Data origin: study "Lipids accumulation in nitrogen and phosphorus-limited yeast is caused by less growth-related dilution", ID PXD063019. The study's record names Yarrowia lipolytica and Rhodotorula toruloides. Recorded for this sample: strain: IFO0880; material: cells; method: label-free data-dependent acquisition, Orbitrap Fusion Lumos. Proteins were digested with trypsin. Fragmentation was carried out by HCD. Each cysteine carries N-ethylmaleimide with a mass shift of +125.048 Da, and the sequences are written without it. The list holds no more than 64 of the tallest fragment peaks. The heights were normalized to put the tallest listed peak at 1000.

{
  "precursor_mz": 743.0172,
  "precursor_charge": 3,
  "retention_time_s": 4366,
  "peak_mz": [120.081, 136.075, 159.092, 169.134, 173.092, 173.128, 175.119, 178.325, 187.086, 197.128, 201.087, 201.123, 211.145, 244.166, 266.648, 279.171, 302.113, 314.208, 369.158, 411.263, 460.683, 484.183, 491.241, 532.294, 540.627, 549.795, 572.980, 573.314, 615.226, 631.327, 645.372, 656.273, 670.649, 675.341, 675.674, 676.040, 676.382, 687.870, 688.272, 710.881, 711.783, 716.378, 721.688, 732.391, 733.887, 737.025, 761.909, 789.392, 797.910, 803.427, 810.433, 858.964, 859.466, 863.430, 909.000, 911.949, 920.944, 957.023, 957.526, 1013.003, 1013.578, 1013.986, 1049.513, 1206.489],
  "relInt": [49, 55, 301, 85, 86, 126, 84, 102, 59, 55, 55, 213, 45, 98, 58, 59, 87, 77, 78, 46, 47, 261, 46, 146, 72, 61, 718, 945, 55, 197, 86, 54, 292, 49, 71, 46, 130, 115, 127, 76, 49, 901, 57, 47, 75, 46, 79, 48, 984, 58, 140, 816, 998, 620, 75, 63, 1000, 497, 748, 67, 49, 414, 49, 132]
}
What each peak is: 175.12 y1+ +R | 549.80 y9++ | 631.33 y10++ +Y | 687.87 y11++ +I | 716.38 y12++ +G | 797.91 y13++ +Y | 863.43 y14++ +M | 920.94 y15++ +D | 1013.99 y16++ +W | 1049.51 y17++ +A | 201.09 b2+ +EA | 789.39 y13-NH3++ | 369.16 b3-H2O+ | 484.18 b4-H2O+ | 615.23 b5-H2O+ | 173.09 a2+ | 302.11 int WD | 120.08 immonium F | 136.08 immonium Y | 159.09 immonium W
Interpretation: EAWDMYGIYFTGHPDLRR [0.99]
Mods: none
Formula: C102H143N27O28S
Bond coverage: 10 of 17
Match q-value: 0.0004
Measured neutral mass: 2226.030 Da